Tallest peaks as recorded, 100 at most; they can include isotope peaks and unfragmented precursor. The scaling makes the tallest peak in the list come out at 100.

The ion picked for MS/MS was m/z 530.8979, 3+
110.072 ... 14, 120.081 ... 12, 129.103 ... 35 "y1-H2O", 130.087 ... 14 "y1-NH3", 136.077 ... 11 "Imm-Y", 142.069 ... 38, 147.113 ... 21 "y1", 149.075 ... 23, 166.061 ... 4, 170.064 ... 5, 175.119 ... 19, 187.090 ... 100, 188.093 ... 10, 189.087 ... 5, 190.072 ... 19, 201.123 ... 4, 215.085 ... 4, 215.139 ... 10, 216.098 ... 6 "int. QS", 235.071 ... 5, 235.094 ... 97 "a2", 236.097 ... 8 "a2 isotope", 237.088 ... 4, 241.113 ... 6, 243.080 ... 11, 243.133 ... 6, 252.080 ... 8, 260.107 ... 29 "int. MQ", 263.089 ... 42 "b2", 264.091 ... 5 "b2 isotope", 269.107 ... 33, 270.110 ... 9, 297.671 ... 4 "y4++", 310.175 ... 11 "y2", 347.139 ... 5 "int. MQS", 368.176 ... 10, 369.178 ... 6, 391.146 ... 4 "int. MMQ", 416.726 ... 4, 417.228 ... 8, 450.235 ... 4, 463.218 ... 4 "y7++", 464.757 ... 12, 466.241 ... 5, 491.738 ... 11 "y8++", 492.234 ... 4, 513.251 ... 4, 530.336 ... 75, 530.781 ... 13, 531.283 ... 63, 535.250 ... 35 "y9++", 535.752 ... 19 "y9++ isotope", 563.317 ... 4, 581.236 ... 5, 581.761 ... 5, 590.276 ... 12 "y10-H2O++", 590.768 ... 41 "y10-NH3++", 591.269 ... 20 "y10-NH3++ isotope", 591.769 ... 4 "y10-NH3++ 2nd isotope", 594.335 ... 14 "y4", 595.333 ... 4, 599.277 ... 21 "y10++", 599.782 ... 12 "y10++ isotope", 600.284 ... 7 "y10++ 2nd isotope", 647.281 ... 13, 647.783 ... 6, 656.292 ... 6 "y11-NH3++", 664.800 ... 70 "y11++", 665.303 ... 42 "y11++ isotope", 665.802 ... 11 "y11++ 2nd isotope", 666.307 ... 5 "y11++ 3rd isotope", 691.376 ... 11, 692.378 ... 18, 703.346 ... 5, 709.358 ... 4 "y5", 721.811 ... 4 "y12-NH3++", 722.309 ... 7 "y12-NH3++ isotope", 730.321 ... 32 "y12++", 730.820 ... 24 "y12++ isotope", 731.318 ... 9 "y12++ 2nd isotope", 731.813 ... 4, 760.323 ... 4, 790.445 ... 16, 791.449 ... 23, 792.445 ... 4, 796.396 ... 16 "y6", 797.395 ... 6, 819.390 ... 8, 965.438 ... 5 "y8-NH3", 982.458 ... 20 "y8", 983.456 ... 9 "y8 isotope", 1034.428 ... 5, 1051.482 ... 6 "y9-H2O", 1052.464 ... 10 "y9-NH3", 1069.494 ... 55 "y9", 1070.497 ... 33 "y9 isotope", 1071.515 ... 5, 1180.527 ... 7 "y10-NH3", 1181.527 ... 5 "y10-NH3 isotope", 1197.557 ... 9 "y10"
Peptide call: MMMQSGESDRQYK
Confidence: 99%
Chemical formula: C63H103N19O23S3
Error: +5.2 ppm
Matched intensity: 55%
Cleavages seen: 11 of 12
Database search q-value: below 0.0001
Protein: ADP/ATP translocase 4 (Slc25a31, Q3V132)
Species: Mus musculus
Order not shown by the fragments: R10-Q11
Likely also present: MHVQLSTSR (2+), giving y1 175.119, b2 269.107, b3 368.176, y4 450.235, y5 563.317, y6 691.376, y7 790.445, b7 797.395

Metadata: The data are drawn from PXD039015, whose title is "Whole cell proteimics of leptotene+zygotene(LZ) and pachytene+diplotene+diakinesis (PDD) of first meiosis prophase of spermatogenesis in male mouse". Organism(s): Mus musculus. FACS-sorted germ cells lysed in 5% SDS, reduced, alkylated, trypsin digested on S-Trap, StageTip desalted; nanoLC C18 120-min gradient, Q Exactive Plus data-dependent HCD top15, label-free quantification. Protease used: trypsin. Mass spectrometer: Q Exactive Plus. Fragmentation method: HCD.